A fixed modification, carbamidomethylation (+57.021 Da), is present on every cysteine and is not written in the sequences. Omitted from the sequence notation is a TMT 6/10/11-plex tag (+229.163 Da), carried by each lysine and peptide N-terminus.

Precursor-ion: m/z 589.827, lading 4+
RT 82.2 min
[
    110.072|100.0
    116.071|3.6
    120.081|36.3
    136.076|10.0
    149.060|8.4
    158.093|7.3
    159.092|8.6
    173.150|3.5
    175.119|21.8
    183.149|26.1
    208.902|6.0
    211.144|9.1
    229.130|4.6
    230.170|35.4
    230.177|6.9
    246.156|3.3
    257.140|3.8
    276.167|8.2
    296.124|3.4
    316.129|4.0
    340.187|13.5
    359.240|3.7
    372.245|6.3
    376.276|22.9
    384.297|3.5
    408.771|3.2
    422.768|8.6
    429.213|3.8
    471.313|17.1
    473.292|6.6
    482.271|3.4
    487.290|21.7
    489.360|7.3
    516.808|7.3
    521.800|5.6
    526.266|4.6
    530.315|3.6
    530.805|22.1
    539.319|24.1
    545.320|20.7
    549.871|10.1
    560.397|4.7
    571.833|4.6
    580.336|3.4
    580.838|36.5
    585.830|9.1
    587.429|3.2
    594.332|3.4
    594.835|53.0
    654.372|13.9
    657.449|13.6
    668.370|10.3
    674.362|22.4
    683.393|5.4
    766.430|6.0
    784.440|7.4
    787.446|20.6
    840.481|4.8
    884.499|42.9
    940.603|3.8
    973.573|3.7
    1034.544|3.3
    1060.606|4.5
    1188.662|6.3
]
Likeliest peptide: KQEESQFHPLEWLAR
Confidence: almost certain, 99%
Could also be: n/a
Mods: only the fixed ones | Chemical formula: C102[13C]8H168N26[15N]2O29 | Calculated mass: 2355.2741 Da | Share of listed intensity explained: 66% | Bond coverage: 13 of 14 | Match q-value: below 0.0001 | Species: Homo sapiens | Measured neutral mass: 2355.279 Da | Order not fixed by the main ion series: Q2-E3
Assigned peaks: [(110.072, "H immonium"), (594.835, "b6++"), (884.499, "y7+"), (120.081, "F immonium"), (230.170, "intact tag"), (183.149, "PL-CO internal"), (674.362, "y5+"), (530.805, "b5++"), (175.119, "y1+"), (487.290, "b4++"), (545.320, "y4+"), (787.446, "y6+"), (340.187, "PLE internal"), (668.370, "b7++"), (585.830, "b6-H2O++"), (211.144, "PL internal"), (159.092, "W immonium"), (422.768, "b3++"), (158.093, "y1-NH3+"), (1188.662, "b6+"), (521.800, "b5-H2O++"), (229.130, "y2-NH3+"), (526.266, "PLEW internal"), (1060.606, "b5+"), (316.129, "EW internal"), (429.213, "LEW internal"), (973.573, "b4+"), (359.240, "y3+"), (246.156, "y2+"), (587.429, "b1+")]

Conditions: The sample was prepared from Homo sapiens. Protein digestion was performed with trypsin. The measurements used Q Exactive HF as the mass spectrometer and HCD for fragmentation.